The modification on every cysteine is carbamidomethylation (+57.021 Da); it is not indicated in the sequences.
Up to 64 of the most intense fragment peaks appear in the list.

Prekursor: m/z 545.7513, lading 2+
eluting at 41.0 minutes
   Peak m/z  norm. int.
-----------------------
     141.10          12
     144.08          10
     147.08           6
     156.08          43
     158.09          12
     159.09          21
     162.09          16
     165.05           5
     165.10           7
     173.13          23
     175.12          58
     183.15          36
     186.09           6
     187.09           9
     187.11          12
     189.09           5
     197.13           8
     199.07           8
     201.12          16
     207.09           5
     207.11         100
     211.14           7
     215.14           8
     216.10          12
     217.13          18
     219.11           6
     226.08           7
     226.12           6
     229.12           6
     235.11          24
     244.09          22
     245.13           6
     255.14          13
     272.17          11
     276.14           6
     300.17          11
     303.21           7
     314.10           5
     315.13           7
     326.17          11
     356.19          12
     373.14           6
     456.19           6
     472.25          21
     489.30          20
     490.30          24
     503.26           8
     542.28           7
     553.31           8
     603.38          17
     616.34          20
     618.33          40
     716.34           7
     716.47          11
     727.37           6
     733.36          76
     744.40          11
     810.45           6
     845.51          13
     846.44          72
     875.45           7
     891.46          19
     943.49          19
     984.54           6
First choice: SFANEWTVH
Confidence: 0.75
Competing matches: none of these (prob. 0.25)
Annotation: [(156.08, "y1"), (159.09, "Imm-W"), (207.11, "a2"), (235.11, "b2"), (255.14, "y2"), (315.13, "int ANE"), (356.19, "y3"), (542.28, "y4")]

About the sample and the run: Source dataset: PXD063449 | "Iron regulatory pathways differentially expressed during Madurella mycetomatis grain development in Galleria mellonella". The sample is from Madurella mycetomatis. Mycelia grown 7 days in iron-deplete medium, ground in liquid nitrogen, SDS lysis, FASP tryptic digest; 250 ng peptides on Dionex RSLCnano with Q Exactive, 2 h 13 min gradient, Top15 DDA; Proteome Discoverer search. Peptides were generated by digestion with trypsin. The fragmentation method was HCD, and the measurements were made on Q Exactive.